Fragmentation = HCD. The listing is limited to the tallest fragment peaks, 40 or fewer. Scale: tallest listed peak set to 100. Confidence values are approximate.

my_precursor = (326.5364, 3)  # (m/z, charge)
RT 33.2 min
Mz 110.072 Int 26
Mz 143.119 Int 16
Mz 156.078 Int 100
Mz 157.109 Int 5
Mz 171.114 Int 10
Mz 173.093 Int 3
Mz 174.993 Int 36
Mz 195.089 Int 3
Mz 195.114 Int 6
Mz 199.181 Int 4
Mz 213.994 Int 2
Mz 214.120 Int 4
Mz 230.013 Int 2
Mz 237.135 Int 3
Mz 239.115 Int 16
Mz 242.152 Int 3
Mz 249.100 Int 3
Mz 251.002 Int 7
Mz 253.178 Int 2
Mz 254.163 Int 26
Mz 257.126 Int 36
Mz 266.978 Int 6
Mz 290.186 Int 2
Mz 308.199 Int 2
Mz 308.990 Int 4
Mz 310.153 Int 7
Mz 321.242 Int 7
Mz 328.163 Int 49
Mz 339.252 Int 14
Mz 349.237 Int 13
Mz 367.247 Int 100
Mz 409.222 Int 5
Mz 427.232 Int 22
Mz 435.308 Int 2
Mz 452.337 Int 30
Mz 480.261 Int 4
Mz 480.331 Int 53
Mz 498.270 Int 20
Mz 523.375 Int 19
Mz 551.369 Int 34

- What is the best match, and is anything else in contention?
  RPLLAVATH, almost certain, 99%

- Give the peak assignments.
  156.078	y1
257.126	y2
328.163	y3
427.232	y4
214.120	y4^2+
498.270	y5
242.152	y7^3+
254.163	b2
367.247	b3
480.331	b4
551.369	b5
239.115	y2-18
310.153	y3-18
409.222	y4-18
480.261	y5-18
237.135	b2-17
349.237	b3-18
339.252	a3
452.337	a4
523.375	a5
143.119	internal AV-28
171.114	internal AV
173.093	internal AT
110.072	H immonium